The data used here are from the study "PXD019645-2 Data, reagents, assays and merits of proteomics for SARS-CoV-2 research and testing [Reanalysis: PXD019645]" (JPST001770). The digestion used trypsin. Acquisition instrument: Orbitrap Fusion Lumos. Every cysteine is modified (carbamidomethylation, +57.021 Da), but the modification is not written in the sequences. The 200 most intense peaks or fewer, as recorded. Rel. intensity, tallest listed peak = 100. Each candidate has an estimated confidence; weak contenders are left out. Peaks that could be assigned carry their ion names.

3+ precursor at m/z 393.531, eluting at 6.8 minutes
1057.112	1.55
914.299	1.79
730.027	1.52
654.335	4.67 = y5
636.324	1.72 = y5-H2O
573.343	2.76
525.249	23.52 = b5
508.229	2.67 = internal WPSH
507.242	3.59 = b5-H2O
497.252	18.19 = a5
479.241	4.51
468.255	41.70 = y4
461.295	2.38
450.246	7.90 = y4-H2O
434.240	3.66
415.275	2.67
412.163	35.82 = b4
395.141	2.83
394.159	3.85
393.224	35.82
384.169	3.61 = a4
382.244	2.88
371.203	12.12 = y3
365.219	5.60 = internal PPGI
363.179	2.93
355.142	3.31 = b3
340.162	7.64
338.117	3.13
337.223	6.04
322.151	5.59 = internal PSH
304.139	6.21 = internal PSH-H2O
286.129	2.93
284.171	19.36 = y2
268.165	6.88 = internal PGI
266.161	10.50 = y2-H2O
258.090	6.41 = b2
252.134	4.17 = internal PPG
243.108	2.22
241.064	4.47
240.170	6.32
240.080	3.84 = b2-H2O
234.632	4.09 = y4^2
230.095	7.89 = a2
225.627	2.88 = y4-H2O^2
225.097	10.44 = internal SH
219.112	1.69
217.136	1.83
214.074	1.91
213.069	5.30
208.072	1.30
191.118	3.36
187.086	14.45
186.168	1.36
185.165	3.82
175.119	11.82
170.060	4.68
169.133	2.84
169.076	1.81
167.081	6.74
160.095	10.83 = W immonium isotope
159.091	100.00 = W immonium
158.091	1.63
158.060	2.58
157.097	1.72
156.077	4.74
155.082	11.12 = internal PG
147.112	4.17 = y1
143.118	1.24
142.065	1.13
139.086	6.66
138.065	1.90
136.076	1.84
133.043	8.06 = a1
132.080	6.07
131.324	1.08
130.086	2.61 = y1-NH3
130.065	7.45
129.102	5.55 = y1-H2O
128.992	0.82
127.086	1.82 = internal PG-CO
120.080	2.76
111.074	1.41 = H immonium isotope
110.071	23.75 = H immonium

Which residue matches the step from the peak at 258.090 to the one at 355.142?
The spacing comes out at 97.052. That corresponds to proline (P), residue mass 97.053.

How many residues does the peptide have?
10 residues.

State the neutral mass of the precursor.
1177.571 Da = 3 × (m/z − 1.00728).

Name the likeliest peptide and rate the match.
- CPPGIWPSHK (prob. 0.99)